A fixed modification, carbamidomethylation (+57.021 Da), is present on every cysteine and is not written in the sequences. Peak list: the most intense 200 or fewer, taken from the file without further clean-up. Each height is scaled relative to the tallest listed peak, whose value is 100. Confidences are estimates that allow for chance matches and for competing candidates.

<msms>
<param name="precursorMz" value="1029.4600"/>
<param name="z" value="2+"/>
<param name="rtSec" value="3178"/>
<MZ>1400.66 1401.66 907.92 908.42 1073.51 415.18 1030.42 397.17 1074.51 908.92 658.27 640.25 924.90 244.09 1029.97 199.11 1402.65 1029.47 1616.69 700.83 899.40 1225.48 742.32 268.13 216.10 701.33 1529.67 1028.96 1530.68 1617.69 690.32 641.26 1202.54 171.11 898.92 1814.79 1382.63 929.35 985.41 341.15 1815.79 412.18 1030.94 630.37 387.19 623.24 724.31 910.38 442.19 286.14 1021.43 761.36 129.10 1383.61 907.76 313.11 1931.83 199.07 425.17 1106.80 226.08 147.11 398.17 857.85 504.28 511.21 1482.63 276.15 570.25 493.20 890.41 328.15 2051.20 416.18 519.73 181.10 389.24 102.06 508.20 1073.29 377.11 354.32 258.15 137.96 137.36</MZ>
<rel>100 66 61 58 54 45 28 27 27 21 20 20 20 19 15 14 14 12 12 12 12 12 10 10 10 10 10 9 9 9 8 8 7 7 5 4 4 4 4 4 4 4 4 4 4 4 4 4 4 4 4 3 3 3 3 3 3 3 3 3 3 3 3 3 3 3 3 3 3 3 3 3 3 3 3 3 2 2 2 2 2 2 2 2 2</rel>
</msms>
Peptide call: NEPTSEPTEPSQAGEDLEK
Estimated probability: 0.99
Next best: n/a
Modified residues: none
Molecular formula: C84H132N22O38
Monoisotopic mass: 2056.9073 Da
Error: -0.9 ppm
Cleavages seen: 13 of 18
Protein: E3 ubiquitin-protein ligase Jade-2 (JADE2, Q9NQC1)
Position in protein: 371-389
Stretches of unproven order: N1-E2, P7-T8, P10-Q12, G14-E15
Labelled peaks: {"147.11": "y1", "276.15": "y2", "389.24": "y3", "504.28": "y4", "690.32": "y6", "761.36": "y7", "1073.51": "y10", "1202.54": "y11", "1400.66": "y13", "700.83": "y13(2+)", "1529.67": "y14", "907.92": "y17(2+)", "244.09": "b2", "341.15": "b3", "442.19": "b4", "658.27": "b6", "985.41": "b9", "129.10": "y1-H2O", "258.15": "y2-H2O", "1382.63": "y13-H2O", "1383.61": "y13-NH3", "898.92": "y17-H2O(2+)", "899.40": "y17-NH3(2+)", "226.08": "b2-H2O", "425.17": "b4-NH3", "511.21": "b5-H2O", "640.25": "b6-H2O", "216.10": "a2", "171.11": "internal PT-CO", "181.10": "internal PT-H2O", "199.11": "internal PT", "268.13": "internal PTS-H2O", "286.14": "internal PTS", "328.15": "internal EPT", "415.18": "internal EPTS", "570.25": "internal PSQAGE", "102.06": "Imm-E", "416.18": "internal EPTS iso1", "641.26": "b6-H2O iso1", "701.33": "y13(2+) iso1", "908.42": "y17(2+) iso1", "908.92": "y17(2+) iso2", "1074.51": "y10 iso1", "1401.66": "y13 iso1", "1402.65": "y13 iso2", "1530.68": "y14 iso1"}

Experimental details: The sample is from Homo sapiens. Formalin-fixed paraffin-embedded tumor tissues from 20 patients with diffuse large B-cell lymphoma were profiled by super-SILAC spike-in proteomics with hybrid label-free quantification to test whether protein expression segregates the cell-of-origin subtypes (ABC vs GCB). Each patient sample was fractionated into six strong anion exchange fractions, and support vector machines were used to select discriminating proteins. Recorded for this sample: material: formalin-fixed paraffin-embedded tumor tissue; clinical group: diffuse large B-cell lymphoma; mixed: patient tumor and super-SILAC cell line standard; extract: tryptic peptides, strong anion exchange fractionation. Proteolysis was carried out with trypsin. Fragmentation | HCD.